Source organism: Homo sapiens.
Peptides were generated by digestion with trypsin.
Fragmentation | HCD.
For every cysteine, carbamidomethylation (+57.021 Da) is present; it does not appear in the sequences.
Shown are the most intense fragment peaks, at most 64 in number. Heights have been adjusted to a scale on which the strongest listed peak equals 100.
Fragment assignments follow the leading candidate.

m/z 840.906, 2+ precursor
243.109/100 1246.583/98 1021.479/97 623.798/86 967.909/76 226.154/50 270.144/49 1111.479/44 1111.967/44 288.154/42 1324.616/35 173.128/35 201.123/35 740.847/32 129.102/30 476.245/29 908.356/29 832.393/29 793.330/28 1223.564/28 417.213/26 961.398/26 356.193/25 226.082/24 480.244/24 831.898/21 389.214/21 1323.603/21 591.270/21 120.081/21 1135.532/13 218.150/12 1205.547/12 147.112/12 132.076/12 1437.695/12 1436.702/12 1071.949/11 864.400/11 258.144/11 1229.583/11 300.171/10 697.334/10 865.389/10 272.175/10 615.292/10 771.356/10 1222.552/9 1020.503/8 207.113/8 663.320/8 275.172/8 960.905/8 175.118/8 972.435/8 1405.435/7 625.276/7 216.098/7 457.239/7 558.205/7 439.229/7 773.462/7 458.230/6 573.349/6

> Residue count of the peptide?
15 residues in total.

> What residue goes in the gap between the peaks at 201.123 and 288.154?
The match is serine (S): gap 87.031, residue mass 87.032.

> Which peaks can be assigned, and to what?
147.112 y(1); 275.172 y(2); 389.214 y(3); 476.245 y(4); 591.270 y(5); 793.330 y(7); 908.356 y(8); 1246.583 y(11); 623.798 y(11) 2+; 697.334 y(12) 2+; 740.847 y(13) 2+; 201.123 b(2); 288.154 b(3); 773.462 b(7); 129.102 y(1)-H2O; 258.144 y(2)-NH3; 458.230 y(4)-H2O; 270.144 b(3)-H2O; 417.213 b(4)-H2O; 173.128 a(2); 831.898 parent-H2O 2+; 832.393 parent-NH3 2+; 226.154 internal PK; 243.109 internal NQ; 120.081 F immonium

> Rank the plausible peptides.
#1 SLSFPKLDSDDSNQK	0.99

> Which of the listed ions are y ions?
y1, y2, y3, y4, y5, y7, y8, y11, y12 and y13.

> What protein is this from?
Ubiquitin-associated protein 1 (UBAP1, Q9NZ09), residues 265 to 279.

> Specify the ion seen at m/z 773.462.
m/z 773.462 = b(7); the first 7 residues (SLSFPKL), charge 1+.